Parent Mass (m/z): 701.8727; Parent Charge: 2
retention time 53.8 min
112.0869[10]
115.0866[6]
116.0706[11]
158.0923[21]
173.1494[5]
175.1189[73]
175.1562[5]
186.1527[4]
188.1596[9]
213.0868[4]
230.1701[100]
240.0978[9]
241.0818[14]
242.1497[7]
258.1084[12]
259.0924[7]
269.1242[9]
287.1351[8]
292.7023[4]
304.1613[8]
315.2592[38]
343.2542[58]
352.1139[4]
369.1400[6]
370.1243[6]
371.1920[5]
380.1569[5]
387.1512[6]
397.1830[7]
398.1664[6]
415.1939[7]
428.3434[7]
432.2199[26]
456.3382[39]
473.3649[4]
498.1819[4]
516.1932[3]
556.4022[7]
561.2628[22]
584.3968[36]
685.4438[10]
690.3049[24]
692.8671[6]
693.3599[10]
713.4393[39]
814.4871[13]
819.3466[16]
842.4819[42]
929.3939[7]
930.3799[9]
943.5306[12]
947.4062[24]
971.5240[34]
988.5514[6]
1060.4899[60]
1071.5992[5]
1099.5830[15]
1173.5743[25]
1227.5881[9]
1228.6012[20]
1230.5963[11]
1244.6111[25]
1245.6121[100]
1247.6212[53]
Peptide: (+229.16)-LLQEEEQER
Confidence in the match: confident, 99%
Chemical formula: C56[13C]4H100N15[15N]O22
Theoretical neutral mass: 1401.7303 Da
Error: +0.4 ppm
Intensity explained: 71%
Cleavages seen: 8 of 8
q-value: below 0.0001
From protein: Insulin receptor substrate 4 (IRS4, O14654)
Position in protein: 1074-1082
Taxon: Homo sapiens
Neutral mass: 1401.731 Da
Marked peaks: y1 (175.1189), y2 (304.1613), y3 (432.2199), y4 (561.2628), y5 (690.3049), y6 (819.3466), y7 (947.4062), y8 (1060.4899), b1 (343.2542), b2 (456.3382), b3 (584.3968), b4 (713.4393), b5 (842.4819), b6 (971.5240), b7 (1099.5830), y1-NH3 (158.0923), y2-NH3 (287.1351), y3-NH3 (415.1939), y7-H2O (929.3939), y7-NH3 (930.3799), a1 (315.2592), a2 (428.3434), a3 (556.4022), a4 (685.4438), a5 (814.4871), a6 (943.5306), p-H2O^2+ (692.8671), p-NH3^2+ (693.3599), internal QE-H2O (240.0978), internal EE-H2O (241.0818), internal LQ (242.1497), internal QE (258.1084), internal EE (259.0924), internal QEE-H2O (369.1400), internal LQE (371.1920), internal QEE (387.1512), internal QEEE (516.1932), R-NH3 immonium (112.0869), intact tag (230.1701)

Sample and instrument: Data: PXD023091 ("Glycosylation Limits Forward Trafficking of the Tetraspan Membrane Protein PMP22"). Taxon: Homo sapiens. Sample details: strain: HEK293; material: cell lysate; treatment: anti-myc co-immunoprecipitation (PMP22 bait); extract: anti-myc immunoprecipitate; method: TMT 6-plex, MudPIT LC-MS/MS. Digestion protease: trypsin. Fragmentation was done with HCD.